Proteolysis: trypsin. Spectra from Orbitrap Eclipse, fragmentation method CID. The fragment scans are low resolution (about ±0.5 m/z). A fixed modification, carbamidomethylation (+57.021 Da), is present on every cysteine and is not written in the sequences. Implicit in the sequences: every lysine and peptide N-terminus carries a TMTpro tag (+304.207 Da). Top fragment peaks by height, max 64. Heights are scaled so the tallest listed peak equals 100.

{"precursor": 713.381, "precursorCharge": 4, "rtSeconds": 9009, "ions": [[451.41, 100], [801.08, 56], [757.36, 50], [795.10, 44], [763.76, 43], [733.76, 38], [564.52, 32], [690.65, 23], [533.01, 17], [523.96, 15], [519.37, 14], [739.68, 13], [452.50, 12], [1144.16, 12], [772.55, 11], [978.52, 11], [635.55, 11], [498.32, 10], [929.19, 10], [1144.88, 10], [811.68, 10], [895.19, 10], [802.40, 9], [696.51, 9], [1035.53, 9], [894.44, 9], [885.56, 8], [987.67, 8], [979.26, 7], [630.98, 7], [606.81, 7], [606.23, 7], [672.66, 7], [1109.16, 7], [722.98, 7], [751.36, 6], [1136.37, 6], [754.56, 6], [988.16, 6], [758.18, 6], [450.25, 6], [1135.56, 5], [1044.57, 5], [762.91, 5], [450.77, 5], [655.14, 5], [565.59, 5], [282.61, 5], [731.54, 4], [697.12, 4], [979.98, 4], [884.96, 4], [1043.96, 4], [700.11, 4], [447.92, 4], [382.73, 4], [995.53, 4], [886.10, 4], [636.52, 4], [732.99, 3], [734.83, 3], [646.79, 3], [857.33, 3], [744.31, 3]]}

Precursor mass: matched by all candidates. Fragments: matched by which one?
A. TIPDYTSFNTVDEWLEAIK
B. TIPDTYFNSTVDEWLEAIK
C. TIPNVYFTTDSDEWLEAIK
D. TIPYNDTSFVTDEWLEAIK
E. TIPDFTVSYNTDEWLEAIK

TIPDYTSFNTVDEWLEAIK (A). Matched fragment ions of the b and y series: 13 for A, 9 for B, 6 for C, 9 for D and 8 for E.

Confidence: 0.99
Peak assignments: 451.41 -> y(1) | 452.50 -> y(1) M+1 | 498.32 -> b(6)++ | 519.37 -> b(2) | 564.52 -> y(2) | 565.59 -> y(2) M+1 | 635.55 -> y(3) | 636.52 -> y(3) M+1 | 672.66 -> b(9)++ | 722.98 -> b(10)++ | 731.54 -> b(4) | 754.56 -> y(10)++ | 763.76 -> b(11)-H2O++ | 772.55 -> b(11)++ | 811.68 -> y(11)++ | 884.96 -> y(12)++ | 894.44 -> b(5) or b(13)++ | 987.67 -> b(14)++ | 995.53 -> b(6) | 1144.16 -> b(17)++